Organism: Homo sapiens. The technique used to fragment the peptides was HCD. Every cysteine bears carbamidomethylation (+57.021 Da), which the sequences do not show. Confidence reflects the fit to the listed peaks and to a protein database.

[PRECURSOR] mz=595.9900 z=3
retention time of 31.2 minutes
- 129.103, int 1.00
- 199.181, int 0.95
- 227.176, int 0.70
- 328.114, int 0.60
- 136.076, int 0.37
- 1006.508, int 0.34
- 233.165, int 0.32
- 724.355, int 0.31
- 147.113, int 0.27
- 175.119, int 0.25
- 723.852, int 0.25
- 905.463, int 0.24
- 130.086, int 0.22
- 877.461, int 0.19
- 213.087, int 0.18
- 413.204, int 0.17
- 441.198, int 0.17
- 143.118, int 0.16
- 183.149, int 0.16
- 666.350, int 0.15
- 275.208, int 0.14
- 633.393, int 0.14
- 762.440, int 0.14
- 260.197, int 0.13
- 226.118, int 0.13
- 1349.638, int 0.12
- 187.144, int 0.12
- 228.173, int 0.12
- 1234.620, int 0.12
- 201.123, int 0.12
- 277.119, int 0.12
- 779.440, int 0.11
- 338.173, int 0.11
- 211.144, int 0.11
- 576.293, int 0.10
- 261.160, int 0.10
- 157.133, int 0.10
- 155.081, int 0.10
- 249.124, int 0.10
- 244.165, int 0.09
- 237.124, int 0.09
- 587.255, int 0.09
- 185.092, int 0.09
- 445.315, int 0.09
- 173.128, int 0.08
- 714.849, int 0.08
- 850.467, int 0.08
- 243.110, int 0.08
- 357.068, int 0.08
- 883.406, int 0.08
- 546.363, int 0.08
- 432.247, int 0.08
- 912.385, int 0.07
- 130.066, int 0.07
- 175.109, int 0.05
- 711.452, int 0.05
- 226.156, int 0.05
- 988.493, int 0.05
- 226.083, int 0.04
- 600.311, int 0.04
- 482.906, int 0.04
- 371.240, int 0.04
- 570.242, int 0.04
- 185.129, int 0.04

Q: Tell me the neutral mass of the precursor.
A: 1784.948 Da, from (m/z − 1.00728) × 3.

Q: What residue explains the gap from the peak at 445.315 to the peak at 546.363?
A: Measured gap 101.048 versus residue mass 101.048: a match to threonine (T).

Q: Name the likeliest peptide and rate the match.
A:
* ILLPDDIEDESTGLKK 99%

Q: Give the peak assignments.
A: y1 = 147.113 | y2 = 275.208 | y4 = 445.315 | y5 = 546.363 | y6 = 633.393 | y7 = 762.440 | y8 = 877.461 | y9 = 1006.508 | y11 = 1234.620 | y12 = 1349.638 | y13++ = 723.852 | y13+++ = 482.906 | b2 = 227.176 | y1-H2O = 129.103 | y1-NH3 = 130.086 | y9-H2O = 988.493 | y13-H2O++ = 714.849 | a2 = 199.181 | PDD internal = 328.114 | LPDD internal = 441.198 | PDDIE internal = 570.242 | y13++ 13C = 724.355